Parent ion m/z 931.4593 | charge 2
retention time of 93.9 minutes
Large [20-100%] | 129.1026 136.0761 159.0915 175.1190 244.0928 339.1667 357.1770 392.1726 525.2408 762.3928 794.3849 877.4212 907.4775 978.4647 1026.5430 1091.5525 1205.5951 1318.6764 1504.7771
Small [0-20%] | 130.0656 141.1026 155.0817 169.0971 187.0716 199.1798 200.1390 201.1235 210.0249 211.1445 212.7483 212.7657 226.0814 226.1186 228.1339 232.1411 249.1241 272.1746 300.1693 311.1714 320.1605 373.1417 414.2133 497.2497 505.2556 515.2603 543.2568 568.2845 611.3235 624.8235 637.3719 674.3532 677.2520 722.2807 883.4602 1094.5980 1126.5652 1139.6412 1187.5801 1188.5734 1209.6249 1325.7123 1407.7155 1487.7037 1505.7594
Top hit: ENLWLNLTDGSILC[Carbamidomethyl]GR selected as M+1
Assignment confidence: 90%
Lower-ranked matches: nothing close
Molecular formula: C80H129N23O26S; Calculated monoisotopic mass: 1859.9200 Da; Matched intensity: 64%; Cleavages seen: 12 of 15; Organism: Homo sapiens; Measured neutral mass: 1860.904 Da (M+1 peak); Order taken from the database: E1-N2, G10-I12
Explained peaks: 159.09 imm(W) | 175.12 y1 | 200.14 int. NL-CO | 201.12 int. SI | 226.08 b2-H2O | 228.13 int. NL | 232.14 y2 | 244.09 b2 | 272.17 int. LW-CO | 300.17 int. LW | 339.17 b3-H2O | 357.18 b3 | 392.17 y3 | 414.21 int. NLW | 505.26 y4 | 515.26 a4 | 525.24 b4-H2O | 543.26 b4 | 762.39 y7 | 877.42 y8 | 883.46 b7 | 978.46 y9 | 1091.55 y10 | 1187.58 y11-H2O | 1188.57 y11-NH3 | 1205.60 y11 | 1318.68 y12

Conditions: The analysed material came from Homo sapiens. Recorded for this sample: material: lung tissue; clinical group: lung adenocarcinoma tumor; method: nanoLC-MS/MS, Q Exactive Plus, data-dependent, label-free. Digested with trypsin. Note that fragmentation was by HCD.